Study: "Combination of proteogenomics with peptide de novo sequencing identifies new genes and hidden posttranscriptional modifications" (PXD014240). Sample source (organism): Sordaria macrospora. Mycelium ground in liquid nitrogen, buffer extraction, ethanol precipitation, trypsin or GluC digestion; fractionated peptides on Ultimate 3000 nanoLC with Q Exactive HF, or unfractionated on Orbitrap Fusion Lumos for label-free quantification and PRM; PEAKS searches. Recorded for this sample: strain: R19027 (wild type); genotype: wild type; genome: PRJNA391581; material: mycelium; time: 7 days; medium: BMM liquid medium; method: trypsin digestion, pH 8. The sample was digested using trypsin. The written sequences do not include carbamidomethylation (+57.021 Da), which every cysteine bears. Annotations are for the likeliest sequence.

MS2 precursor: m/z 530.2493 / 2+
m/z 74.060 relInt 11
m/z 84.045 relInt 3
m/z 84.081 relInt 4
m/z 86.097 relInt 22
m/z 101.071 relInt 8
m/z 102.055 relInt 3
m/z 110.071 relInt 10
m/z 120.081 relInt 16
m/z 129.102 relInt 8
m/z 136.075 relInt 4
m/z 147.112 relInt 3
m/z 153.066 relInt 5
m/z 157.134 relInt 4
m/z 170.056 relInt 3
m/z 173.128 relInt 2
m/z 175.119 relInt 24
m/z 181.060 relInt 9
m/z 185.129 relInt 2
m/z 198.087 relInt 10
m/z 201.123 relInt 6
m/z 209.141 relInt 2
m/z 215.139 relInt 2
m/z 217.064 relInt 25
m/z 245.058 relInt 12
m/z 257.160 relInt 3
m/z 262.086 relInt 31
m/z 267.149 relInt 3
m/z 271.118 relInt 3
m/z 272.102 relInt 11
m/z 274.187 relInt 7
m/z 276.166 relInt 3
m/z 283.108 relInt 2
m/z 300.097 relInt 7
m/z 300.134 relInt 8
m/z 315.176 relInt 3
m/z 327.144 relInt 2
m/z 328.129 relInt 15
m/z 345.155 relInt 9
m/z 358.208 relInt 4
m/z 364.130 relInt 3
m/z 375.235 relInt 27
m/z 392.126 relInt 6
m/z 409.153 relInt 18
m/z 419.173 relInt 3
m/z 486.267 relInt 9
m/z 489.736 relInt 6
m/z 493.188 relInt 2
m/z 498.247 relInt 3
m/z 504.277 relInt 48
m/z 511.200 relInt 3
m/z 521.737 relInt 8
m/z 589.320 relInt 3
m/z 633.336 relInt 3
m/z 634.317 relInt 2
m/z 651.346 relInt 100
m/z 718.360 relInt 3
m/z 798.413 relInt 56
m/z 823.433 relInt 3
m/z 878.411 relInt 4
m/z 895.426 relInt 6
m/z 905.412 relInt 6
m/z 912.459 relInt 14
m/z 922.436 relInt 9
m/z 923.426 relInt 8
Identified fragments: 74.06 -> T immonium; 84.05 -> E-H2O immonium; 102.06 -> E immonium; 120.08 -> F immonium; 173.13 -> internal-TV-CO; 175.12 -> y1; 198.09 -> b2-CH4SO; 201.12 -> internal-TV; 245.06 -> b2-NH3; 257.16 -> y2-NH3; 262.09 -> b2; 274.19 -> y2; 345.16 -> b3-CH4SO; 358.21 -> y3-NH3; 375.24 -> y3; 392.13 -> b3-NH3; 409.15 -> b3; 486.27 -> y4-H2O; 498.25 -> prec-CH4SO²⁺; 504.28 -> y4; 521.74 -> prec-NH3²⁺; 633.34 -> y5-H2O; 634.32 -> y5-NH3; 651.35 -> y5; 798.41 -> y6; 895.43 -> y7-NH3; 912.46 -> y7
Leading candidate: M(+15.99)NFFETVR
Confidence: 99%
PTMs: oxidation on M1 | Monoisotopic mass: 1058.4855 Da | Mass error: -1.4 ppm | Matched intensity: 66% | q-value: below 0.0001 | Precursor neutral mass: 1058.484 Da | Order not fixed by the main ion series: none